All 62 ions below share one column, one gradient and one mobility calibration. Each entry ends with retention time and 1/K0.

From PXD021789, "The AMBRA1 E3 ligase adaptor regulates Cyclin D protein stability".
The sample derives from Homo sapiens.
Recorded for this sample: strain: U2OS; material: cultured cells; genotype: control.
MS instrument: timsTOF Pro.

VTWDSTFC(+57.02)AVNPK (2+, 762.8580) RT 20.7 min; 1/K0 = 1.035
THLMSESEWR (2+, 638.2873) RT 11.7 min; 1/K0 = 0.952
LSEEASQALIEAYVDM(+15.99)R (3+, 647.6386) RT 26.8 min; 1/K0 = 0.935
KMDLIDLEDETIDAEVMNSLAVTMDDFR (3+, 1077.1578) RT 42.6 min; 1/K0 = 1.084
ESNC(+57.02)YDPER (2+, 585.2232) RT 3.8 min; 1/K0 = 0.871
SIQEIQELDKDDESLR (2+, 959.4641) RT 18.1 min; 1/K0 = 1.140
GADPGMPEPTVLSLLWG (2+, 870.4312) RT 40.7 min; 1/K0 = 1.049
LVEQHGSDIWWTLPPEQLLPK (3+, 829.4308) RT 32.0 min; 1/K0 = 0.941
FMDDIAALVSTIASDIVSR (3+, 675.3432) RT 47.0 min; 1/K0 = 0.994
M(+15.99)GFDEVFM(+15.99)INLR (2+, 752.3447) RT 28.1 min; 1/K0 = 1.022
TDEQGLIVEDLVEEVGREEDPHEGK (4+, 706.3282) RT 30.8 min; 1/K0 = 0.939
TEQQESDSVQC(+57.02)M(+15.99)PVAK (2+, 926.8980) RT 7.0 min; 1/K0 = 1.115
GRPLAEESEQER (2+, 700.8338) RT 3.3 min; 1/K0 = 0.955
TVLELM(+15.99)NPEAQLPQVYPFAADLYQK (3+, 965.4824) RT 34.0 min; 1/K0 = 1.032
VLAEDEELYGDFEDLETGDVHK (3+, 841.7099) RT 26.1 min; 1/K0 = 1.050
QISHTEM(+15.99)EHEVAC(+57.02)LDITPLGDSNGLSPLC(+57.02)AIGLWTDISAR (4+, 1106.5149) RT 37.7 min; 1/K0 = 1.015
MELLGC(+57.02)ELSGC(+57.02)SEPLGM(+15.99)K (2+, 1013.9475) RT 23.5 min; 1/K0 = 1.175
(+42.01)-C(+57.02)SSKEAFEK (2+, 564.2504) RT 6.3 min; 1/K0 = 0.880
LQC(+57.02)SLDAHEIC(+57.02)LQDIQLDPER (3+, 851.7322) RT 25.0 min; 1/K0 = 0.973
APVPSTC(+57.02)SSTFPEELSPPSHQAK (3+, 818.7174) RT 18.3 min; 1/K0 = 1.054
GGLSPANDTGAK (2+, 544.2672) RT 4.1 min; 1/K0 = 0.865
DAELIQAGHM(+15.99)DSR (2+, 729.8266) RT 8.4 min; 1/K0 = 1.035
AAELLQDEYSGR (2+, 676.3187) RT 14.2 min; 1/K0 = 0.961
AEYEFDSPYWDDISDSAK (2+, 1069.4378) RT 25.2 min; 1/K0 = 1.226
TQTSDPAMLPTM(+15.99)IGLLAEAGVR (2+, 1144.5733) RT 36.5 min; 1/K0 = 1.254
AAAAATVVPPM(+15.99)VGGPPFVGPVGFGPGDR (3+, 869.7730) RT 29.7 min; 1/K0 = 0.955
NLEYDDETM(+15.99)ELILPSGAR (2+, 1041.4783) RT 22.9 min; 1/K0 = 1.177
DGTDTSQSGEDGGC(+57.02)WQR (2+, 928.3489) RT 8.0 min; 1/K0 = 1.078
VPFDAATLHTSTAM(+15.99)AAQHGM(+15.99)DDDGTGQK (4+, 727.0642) RT 15.1 min; 1/K0 = 0.959
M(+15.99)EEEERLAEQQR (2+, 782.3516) RT 6.0 min; 1/K0 = 1.024
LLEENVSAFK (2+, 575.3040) RT 17.1 min; 1/K0 = 0.911
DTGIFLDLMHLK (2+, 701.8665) RT 31.6 min; 1/K0 = 1.039
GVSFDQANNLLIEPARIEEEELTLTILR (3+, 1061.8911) RT 38.5 min; 1/K0 = 1.104
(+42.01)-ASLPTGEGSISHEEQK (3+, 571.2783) RT 15.5 min; 1/K0 = 0.862
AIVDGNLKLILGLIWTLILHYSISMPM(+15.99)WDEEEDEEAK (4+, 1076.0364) RT 47.1 min; 1/K0 = 1.029
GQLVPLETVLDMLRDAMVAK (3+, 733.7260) RT 45.7 min; 1/K0 = 0.982
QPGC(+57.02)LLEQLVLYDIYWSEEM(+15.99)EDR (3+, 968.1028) RT 42.0 min; 1/K0 = 1.135
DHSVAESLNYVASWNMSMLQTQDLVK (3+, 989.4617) RT 34.3 min; 1/K0 = 1.040
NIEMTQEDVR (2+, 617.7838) RT 10.6 min; 1/K0 = 0.922
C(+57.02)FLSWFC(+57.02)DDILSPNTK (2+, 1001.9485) RT 34.7 min; 1/K0 = 1.189
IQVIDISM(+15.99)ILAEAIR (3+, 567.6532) RT 40.0 min; 1/K0 = 0.864
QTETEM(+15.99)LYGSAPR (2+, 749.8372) RT 11.6 min; 1/K0 = 1.007
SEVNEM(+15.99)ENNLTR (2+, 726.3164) RT 7.5 min; 1/K0 = 0.975
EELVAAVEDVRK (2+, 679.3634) RT 16.5 min; 1/K0 = 1.015
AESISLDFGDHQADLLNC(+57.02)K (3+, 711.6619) RT 23.3 min; 1/K0 = 0.905
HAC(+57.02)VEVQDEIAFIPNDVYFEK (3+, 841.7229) RT 27.7 min; 1/K0 = 0.956
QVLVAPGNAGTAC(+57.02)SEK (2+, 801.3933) RT 11.8 min; 1/K0 = 1.065
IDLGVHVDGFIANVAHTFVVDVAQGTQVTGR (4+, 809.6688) RT 40.5 min; 1/K0 = 0.943
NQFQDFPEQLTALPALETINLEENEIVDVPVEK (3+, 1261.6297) RT 39.8 min; 1/K0 = 1.173
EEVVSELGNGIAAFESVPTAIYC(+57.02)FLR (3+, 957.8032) RT 43.4 min; 1/K0 = 1.038
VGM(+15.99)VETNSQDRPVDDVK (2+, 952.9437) RT 8.6 min; 1/K0 = 1.163
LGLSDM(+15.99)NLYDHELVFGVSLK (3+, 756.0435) RT 29.1 min; 1/K0 = 0.926
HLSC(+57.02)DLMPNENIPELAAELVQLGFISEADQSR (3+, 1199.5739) RT 42.9 min; 1/K0 = 1.207
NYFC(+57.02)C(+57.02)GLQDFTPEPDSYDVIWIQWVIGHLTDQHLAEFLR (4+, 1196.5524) RT 46.9 min; 1/K0 = 1.192
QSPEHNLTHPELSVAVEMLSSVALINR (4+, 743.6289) RT 35.7 min; 1/K0 = 1.024
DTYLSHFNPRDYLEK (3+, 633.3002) RT 22.6 min; 1/K0 = 0.883
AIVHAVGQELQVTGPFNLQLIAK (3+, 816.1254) RT 30.2 min; 1/K0 = 1.002
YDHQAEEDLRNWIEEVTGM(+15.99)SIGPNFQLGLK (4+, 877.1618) RT 38.1 min; 1/K0 = 0.927
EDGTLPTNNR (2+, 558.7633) RT 4.5 min; 1/K0 = 0.866
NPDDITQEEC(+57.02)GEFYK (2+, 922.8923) RT 19.1 min; 1/K0 = 1.132
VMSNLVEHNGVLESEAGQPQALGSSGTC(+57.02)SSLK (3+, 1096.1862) RT 20.5 min; 1/K0 = 1.103
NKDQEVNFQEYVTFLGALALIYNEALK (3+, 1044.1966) RT 46.9 min; 1/K0 = 1.082